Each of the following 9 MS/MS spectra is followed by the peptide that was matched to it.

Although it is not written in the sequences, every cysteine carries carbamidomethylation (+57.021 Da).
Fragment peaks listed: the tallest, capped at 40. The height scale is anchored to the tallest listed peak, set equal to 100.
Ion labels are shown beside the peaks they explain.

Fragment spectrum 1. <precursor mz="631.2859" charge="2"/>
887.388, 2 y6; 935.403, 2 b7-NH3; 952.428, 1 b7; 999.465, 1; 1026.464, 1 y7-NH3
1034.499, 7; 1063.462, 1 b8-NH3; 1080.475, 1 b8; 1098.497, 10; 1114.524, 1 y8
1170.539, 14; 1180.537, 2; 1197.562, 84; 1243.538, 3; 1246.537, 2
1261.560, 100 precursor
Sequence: M(ox)ARYEREQY, probability 0.90

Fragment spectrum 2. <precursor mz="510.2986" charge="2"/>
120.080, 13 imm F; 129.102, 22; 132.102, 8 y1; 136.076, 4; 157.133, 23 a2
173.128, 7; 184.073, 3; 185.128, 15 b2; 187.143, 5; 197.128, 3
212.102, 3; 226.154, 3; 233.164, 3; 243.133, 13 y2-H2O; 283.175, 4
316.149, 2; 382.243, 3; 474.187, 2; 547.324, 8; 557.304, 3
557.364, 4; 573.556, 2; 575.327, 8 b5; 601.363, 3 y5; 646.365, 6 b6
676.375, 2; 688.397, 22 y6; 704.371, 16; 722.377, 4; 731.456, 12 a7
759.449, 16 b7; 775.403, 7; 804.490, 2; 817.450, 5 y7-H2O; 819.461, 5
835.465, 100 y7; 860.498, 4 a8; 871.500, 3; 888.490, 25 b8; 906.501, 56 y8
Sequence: LAFSRALEL, probability 0.99

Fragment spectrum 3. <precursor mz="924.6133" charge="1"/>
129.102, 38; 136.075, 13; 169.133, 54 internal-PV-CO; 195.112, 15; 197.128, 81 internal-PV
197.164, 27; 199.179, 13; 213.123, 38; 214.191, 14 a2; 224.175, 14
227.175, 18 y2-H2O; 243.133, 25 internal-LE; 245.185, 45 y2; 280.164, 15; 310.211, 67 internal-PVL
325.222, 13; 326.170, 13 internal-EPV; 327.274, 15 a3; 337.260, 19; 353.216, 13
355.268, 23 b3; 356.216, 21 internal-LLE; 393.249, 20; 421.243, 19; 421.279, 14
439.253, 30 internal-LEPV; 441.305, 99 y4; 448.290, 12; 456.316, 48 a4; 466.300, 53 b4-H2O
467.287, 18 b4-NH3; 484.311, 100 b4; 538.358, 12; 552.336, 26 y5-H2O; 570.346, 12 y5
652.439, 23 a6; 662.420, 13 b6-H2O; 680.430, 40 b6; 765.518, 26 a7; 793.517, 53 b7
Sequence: KLLEPVLL, probability 0.99

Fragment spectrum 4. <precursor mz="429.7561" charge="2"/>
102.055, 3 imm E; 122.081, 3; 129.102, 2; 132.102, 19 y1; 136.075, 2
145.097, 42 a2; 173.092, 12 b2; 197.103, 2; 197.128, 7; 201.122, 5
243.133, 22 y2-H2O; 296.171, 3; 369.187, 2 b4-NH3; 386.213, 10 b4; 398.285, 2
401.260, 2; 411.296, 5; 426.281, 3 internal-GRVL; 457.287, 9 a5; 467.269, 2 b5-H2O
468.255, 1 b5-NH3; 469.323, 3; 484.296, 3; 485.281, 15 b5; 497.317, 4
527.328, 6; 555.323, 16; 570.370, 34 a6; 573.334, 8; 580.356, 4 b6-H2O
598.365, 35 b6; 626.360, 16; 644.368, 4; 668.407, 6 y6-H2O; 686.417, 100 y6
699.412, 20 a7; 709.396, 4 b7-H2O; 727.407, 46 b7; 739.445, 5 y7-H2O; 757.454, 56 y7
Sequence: TAGRVLEL, probability 0.99

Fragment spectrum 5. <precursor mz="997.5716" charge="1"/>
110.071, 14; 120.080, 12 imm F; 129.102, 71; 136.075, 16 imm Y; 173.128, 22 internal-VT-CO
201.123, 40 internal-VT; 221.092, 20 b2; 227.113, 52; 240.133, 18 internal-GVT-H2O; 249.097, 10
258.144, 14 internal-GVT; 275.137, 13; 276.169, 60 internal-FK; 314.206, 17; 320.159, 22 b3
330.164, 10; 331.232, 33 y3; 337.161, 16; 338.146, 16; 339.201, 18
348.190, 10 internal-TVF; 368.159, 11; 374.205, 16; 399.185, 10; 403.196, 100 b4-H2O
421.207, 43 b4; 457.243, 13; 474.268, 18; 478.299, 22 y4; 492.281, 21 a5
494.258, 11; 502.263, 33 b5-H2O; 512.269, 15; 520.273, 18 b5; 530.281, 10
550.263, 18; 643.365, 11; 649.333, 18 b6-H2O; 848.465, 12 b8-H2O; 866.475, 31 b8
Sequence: YGVTVFKAL, probability 0.99

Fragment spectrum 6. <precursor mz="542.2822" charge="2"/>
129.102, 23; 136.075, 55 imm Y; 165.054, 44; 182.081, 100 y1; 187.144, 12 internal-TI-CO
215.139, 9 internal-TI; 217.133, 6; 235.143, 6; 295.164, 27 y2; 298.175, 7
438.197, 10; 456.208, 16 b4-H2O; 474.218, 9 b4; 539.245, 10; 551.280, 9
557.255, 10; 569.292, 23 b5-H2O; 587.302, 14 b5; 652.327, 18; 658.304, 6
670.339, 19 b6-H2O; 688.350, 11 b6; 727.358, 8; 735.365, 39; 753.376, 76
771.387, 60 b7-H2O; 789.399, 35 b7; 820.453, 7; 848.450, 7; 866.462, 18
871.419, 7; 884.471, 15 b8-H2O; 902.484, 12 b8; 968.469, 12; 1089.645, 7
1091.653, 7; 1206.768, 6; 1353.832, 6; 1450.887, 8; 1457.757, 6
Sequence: EDKTITTLY, probability 0.99

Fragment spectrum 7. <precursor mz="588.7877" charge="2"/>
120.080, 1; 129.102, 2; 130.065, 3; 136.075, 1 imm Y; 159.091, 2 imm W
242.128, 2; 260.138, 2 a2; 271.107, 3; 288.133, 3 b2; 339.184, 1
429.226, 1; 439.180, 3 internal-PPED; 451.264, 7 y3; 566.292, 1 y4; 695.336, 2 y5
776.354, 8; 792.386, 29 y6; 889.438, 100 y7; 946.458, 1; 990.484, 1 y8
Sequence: WTPPEDYRL, probability 0.99

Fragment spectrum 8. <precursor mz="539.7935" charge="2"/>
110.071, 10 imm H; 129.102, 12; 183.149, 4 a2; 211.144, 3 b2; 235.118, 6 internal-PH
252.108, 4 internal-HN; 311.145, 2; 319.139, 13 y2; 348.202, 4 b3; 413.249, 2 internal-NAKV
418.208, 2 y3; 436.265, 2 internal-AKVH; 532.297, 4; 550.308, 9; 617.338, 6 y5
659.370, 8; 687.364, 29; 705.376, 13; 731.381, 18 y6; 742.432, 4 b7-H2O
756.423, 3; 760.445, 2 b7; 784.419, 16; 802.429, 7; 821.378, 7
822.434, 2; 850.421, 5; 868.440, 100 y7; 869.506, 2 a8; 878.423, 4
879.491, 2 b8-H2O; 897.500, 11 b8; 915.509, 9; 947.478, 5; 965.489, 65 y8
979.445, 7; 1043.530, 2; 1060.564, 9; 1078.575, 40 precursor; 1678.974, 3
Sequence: LPHNAKVHY, probability 0.99

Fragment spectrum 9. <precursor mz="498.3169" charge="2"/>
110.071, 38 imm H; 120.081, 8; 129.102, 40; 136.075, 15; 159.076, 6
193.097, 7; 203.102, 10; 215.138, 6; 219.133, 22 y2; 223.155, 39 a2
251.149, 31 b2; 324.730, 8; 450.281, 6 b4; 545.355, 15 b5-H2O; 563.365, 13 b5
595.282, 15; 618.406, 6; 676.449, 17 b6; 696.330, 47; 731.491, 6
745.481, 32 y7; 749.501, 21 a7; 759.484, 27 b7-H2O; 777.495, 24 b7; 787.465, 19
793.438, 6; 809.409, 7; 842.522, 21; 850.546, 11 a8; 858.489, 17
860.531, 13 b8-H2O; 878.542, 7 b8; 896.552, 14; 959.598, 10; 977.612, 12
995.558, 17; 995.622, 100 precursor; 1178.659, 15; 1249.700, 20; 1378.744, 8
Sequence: HIAKILTTV, probability 0.99

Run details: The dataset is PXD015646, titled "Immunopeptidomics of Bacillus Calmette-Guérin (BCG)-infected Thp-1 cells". These are peptides measured without any protease digest. The instrument was Orbitrap Fusion Lumos.